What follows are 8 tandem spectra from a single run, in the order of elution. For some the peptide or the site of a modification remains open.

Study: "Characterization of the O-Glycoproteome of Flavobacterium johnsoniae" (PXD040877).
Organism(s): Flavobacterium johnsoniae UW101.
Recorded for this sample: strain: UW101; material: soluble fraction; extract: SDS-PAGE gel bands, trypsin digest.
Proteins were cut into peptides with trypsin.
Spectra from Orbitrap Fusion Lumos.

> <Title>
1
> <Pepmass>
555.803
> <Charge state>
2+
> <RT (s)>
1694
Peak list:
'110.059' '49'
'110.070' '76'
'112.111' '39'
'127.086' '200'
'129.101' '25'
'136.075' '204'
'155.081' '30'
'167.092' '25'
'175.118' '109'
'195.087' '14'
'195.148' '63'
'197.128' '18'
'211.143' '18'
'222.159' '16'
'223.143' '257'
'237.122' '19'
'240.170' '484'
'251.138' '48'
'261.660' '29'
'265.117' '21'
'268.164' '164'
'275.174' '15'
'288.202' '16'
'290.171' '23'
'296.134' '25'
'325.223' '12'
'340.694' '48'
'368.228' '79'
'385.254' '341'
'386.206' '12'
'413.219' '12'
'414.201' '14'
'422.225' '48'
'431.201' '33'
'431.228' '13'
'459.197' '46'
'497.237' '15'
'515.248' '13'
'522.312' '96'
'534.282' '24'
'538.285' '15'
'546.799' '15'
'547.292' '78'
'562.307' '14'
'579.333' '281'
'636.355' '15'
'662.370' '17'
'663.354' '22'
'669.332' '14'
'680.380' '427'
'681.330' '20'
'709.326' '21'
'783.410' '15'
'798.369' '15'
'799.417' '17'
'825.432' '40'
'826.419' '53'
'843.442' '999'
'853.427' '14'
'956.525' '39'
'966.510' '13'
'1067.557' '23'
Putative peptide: (+26.02)-QIYTGHPLR (85%)
Bonds covered: 8 of 8
Fragment annotation:
imm H: 110.070
a1: 127.086
imm Y: 136.075
b1: 155.081
int. GH-CO: 167.092
y1: 175.118
int. GH: 195.087
int. PL: 211.143
int. YT-CO: 237.122
a2: 240.170
b2-NH3: 251.138
y4^2: 261.660
int. YT: 265.117
b2: 268.164
y2: 288.202
y5^2: 290.171
int. TGH: 296.134
y6^2: 340.694
y3-NH3: 368.228
y3: 385.254
b3-H2O: 413.219
b3-NH3: 414.201
y7^2: 422.225
b3: 431.228
int. YTGH: 459.197
b4-NH3: 515.248
y4: 522.312
precursor-H2O^2: 546.799
precursor-NH3^2: 547.292
y5-NH3: 562.307
y5: 579.333
y6-H2O: 662.370
y6-NH3: 663.354
y6: 680.380
b6-NH3: 709.326
y7-H2O: 825.432
y7-NH3: 826.419
y7: 843.442
y8: 956.525

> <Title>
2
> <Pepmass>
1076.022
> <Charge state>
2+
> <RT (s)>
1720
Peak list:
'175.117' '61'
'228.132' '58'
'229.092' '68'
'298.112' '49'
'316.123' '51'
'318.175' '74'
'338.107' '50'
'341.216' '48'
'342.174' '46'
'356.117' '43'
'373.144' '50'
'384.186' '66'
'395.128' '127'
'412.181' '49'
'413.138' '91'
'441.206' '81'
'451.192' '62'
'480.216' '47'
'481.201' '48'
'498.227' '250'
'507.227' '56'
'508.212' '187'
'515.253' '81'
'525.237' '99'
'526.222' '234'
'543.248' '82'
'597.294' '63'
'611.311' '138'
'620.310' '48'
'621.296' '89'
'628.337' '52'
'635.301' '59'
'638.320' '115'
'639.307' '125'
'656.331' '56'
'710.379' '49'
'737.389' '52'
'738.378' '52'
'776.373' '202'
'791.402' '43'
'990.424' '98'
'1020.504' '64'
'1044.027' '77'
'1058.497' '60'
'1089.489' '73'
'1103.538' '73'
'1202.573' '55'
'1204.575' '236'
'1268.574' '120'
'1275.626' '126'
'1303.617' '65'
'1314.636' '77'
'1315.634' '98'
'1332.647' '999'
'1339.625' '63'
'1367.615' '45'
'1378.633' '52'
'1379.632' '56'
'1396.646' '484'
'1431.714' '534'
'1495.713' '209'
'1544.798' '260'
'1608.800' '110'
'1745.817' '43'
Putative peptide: GGSNGGLLVGATM(+15.99)TQRPDLM(+31.99)K (85%)
Bonds covered: 9 of 20
Fragment annotation:
int. GGL: 228.132
int. NGG: 229.092
b4-H2O: 298.112
b4: 316.123
int. GGLL: 341.216
int. NGGL: 342.174
b5-NH3: 356.117
b5: 373.144
b6-NH3: 413.138
a7: 515.253
b7-H2O: 525.237
b7-NH3: 526.222
b7: 543.248
a8: 628.337
y5: 635.301
b8-H2O: 638.320
b8-NH3: 639.307
b8: 656.331
b9-H2O: 737.389
b9-NH3: 738.378
y6: 791.402
y8: 1020.504
precursor-CH4SO^2: 1044.027
y9-CH4SO: 1103.538
y11-CH4SO: 1275.626
y12-CH4SO: 1332.647
y11: 1339.625
y12-H2O: 1378.633
y12-H2O isotope: 1379.632
y12: 1396.646
y13-CH4SO: 1431.714
y13: 1495.713
y14-CH4SO: 1544.798
y14: 1608.800

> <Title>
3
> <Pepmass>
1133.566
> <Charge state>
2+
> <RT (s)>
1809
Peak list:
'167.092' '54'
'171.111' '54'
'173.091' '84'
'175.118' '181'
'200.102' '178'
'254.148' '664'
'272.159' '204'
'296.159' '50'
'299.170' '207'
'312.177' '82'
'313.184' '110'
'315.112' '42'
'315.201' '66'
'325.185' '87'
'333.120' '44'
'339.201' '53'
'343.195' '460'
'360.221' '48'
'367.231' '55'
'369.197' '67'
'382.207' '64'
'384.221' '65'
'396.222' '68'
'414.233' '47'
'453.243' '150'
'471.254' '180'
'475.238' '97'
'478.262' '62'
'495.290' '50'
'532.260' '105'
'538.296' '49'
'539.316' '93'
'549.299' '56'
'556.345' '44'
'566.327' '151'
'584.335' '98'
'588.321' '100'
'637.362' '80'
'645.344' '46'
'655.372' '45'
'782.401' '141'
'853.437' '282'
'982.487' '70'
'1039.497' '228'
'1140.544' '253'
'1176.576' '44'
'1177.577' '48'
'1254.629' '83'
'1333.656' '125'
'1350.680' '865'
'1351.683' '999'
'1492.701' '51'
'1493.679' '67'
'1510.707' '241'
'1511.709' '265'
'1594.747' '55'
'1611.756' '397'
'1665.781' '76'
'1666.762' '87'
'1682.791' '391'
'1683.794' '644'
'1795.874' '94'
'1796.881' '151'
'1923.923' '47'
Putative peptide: ATVAQIATC(+57.02)PITGEAH(+57.02)LYHR (35%) or ATVAQIATC(+57.02)PITGEAHLYH(+57.02)R (35%)
Fragment annotation, taking the likeliest candidate:
int. VA: 171.111
b2: 173.091
y1: 175.118
int. AQ: 200.102
b3-H2O: 254.148
b3: 272.159
int. VAQ: 299.170
y2: 312.177
int. AQI: 313.184
int. ATC(+57.02)-H2O: 315.112
a4: 315.201
b4-H2O: 325.185
int. ATC(+57.02): 333.120
b4: 343.195
int. AQIA: 384.221
int. QIAT: 414.233
b5-H2O: 453.243
b5: 471.254
y3: 475.238
a6: 556.345
b6-H2O: 566.327
b6: 584.335
y4: 588.321
b7-H2O: 637.362
b7: 655.372
y5: 782.401
y6: 853.437
y7: 982.487
y8: 1039.497
y9: 1140.544
y11-NH3: 1333.656
y11: 1350.680
y11 isotope: 1351.683
y12-H2O: 1492.701
y12-NH3: 1493.679
y12: 1510.707
y12 isotope: 1511.709
y13: 1611.756
y14-NH3: 1665.781
y14: 1682.791
y14 isotope: 1683.794
y15: 1795.874
y15 isotope: 1796.881
y16: 1923.923

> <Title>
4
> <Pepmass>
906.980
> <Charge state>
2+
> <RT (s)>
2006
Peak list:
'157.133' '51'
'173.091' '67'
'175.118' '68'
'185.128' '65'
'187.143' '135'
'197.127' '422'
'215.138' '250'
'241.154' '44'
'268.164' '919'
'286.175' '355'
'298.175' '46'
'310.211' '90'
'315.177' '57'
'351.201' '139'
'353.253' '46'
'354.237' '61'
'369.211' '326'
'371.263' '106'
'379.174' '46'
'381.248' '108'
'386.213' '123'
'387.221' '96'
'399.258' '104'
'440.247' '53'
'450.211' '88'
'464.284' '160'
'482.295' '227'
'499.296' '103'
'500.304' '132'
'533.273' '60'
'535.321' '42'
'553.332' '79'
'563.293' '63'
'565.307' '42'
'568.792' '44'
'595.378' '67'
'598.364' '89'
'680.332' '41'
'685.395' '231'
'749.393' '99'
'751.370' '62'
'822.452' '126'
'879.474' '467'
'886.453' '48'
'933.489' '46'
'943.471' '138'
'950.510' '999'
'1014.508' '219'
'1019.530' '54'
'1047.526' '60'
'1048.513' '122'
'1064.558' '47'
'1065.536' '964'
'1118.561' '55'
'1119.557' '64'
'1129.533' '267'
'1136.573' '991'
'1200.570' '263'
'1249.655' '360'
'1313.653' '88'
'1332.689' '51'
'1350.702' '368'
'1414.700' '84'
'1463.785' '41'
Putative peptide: LTALTLAN(+0.98)AGHSVIAGM(+15.99)R (99%)
Bonds covered: 14 of 17
Fragment annotation:
y1: 175.118
a2: 187.143
b2-H2O: 197.127
b2: 215.138
b3-H2O: 268.164
b3: 286.175
y3-CH4SO: 315.177
a4: 371.263
y3: 379.174
b4-H2O: 381.248
y4-CH4SO: 386.213
int. TALT: 387.221
b4: 399.258
y4: 450.211
b5-H2O: 482.295
y5-CH4SO: 499.296
b5: 500.304
y5: 563.293
b6-H2O: 595.378
y6-CH4SO: 598.364
y7-CH4SO: 685.395
y7: 749.393
y8-CH4SO: 822.452
y9-CH4SO: 879.474
y8: 886.453
y9: 943.471
y10-CH4SO: 950.510
y10: 1014.508
b11: 1064.558
y11-CH4SO: 1065.536
y11: 1129.533
y12-CH4SO: 1136.573
y12: 1200.570
y13-CH4SO: 1249.655
y13: 1313.653
y14-CH4SO: 1350.702
y14: 1414.700
y15-CH4SO: 1463.785

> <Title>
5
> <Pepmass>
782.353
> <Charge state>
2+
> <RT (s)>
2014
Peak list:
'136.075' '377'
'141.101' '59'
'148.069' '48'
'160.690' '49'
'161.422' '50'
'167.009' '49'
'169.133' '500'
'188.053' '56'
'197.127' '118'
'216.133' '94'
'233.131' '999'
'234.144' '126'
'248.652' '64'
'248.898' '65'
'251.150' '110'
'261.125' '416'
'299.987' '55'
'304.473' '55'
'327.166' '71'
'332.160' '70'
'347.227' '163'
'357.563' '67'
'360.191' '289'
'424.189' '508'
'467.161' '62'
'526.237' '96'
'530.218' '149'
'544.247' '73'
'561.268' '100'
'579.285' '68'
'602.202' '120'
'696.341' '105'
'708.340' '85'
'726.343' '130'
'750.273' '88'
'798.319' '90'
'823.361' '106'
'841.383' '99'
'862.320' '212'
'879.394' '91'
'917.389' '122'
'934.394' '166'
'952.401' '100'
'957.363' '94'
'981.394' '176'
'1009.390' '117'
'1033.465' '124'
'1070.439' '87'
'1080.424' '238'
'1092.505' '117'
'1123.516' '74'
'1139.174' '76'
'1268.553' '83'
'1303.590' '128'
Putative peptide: M(+15.99)LYAVEDFAHLSK and an aluminium ion in place of three protons (+23.958 Da), position not fixed by the fragments (90%)
Fragment annotation:
imm Y: 136.075
b2-CH4SO: 197.127
y2-H2O: 216.133
a2: 233.131
y2: 234.144
int. HL: 251.150
b2: 261.125
y3: 347.227
b3-CH4SO: 360.191
b3: 424.189
y9-H2O^2: 526.237
b7-CH4SO: 798.319
y7-H2O: 823.361
y7: 841.383
b7: 862.320
y8-H2O: 952.401
a8: 981.394
b8: 1009.390
b9: 1080.424
y11: 1303.590

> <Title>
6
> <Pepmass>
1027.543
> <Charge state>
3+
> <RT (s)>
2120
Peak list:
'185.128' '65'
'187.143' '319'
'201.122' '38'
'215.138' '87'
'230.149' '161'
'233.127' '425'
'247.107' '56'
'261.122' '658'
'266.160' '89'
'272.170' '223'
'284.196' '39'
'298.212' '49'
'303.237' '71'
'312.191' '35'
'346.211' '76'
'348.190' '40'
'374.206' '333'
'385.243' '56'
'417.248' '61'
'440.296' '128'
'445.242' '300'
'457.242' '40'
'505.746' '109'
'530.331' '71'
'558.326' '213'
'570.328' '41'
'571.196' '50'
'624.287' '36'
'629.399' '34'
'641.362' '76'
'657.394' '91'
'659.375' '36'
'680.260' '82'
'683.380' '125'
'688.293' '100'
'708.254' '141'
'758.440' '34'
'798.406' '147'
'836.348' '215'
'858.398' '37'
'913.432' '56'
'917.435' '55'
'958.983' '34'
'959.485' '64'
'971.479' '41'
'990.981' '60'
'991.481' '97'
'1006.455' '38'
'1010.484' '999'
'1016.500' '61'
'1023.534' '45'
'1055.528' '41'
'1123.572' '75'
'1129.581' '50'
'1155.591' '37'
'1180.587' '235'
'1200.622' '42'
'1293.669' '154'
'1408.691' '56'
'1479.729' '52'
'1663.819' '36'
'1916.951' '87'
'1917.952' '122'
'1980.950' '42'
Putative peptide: TLPYIALVTKPGVTM(+15.99)ADLGIPDDNEHK(+28.03)K (65%) or TLPYIALVTKP(+15.99)GVTMADLGIPDDNEHK(+28.03)K (20%)
Fragment annotation, taking the likeliest candidate:
a2: 187.143
b2: 215.138
a3: 284.196
int. IAL: 298.212
y2: 303.237
b3: 312.191
int. YIA: 348.190
int. LPY: 374.206
int. ALVT: 385.243
y3: 440.296
int. PYIA: 445.242
b4-H2O: 457.242
y8^2: 505.746
int. PYIAL: 558.326
b5-H2O: 570.328
int. PDDNE: 571.196
b6-H2O: 641.362
int. PYIALV: 657.394
b6: 659.375
y5: 683.380
int. PDDNEH: 708.254
y6: 798.406
y7: 913.432
y18-CH4SO^2: 958.983
y18-CH4SO^2 isotope: 959.485
y18^2: 990.981
y18^2 isotope: 991.481
y8: 1010.484
y9: 1123.572
y10: 1180.587
y11: 1293.669
y12: 1408.691
y13: 1479.729
y15-CH4SO: 1663.819
y18-CH4SO: 1916.951
y18-CH4SO isotope: 1917.952
y18: 1980.950

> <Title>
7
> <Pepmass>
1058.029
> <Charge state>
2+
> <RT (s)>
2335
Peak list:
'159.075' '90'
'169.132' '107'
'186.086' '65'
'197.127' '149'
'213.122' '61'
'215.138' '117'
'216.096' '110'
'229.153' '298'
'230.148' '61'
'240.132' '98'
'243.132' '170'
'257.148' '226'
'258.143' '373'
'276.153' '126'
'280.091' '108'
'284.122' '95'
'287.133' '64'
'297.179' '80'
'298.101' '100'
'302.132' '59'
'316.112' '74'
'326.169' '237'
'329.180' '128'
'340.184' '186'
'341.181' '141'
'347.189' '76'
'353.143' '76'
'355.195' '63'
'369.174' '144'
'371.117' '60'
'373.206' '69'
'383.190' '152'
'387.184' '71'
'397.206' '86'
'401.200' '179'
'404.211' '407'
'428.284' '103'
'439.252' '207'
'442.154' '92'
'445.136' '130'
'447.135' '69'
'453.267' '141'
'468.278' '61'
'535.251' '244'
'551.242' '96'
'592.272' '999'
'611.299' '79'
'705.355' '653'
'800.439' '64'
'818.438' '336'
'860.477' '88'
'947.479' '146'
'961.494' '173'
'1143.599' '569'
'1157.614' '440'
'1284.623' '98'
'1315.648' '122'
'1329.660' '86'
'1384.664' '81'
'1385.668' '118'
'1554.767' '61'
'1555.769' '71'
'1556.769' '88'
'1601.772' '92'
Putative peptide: unidentified

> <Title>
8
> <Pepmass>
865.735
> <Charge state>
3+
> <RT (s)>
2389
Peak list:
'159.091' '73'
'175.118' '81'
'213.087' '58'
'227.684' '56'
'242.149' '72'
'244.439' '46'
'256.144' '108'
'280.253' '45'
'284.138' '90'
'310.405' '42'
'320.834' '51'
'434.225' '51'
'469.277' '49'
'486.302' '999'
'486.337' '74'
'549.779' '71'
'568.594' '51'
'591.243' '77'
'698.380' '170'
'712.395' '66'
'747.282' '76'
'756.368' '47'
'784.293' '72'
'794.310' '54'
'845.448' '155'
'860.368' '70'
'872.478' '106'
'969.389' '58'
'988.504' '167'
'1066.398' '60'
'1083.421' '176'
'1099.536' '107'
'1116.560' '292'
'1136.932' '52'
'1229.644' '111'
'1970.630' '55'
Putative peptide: TGMGDGQHANNPWLQE(+14.02)FPDPITR (40%)
Fragment annotation:
imm W: 159.091
y1: 175.118
int. PD: 213.087
int. LQ: 242.149
int. PW-CO: 256.144
int. PW: 284.138
y4-NH3: 469.277
y4: 486.302
y9-H2O^2: 549.779
y6: 698.380
b8: 784.293
y7: 845.448
y8: 988.504
b11-NH3: 1066.398
b11: 1083.421
y9-NH3: 1099.536
y9: 1116.560
y10: 1229.644